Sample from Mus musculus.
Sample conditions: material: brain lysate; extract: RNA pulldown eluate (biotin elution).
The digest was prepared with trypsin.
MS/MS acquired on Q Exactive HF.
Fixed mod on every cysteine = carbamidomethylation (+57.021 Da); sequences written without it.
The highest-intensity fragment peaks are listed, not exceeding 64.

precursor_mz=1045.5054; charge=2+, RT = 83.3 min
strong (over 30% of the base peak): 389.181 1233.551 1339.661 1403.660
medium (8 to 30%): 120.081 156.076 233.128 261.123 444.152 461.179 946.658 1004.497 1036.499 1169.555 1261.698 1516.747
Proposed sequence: QACTLLGISESYQM(+15.99)GIFR (prob. 0.60)
Precursor neutral mass: 2088.996 Da
Assignments:
| m/z | ion |
|---|---|
| 1233.551 | y10 |
| 1403.660 | y12 |
| 1516.747 | y13 |
| 461.179 | b4 |
| 1169.555 | y10-CH4SO |
| 1339.661 | y12-CH4SO |
| 444.152 | b4-NH3 |
| 1036.499 | precursor-H2O^2 |
| 120.081 | imm(F) |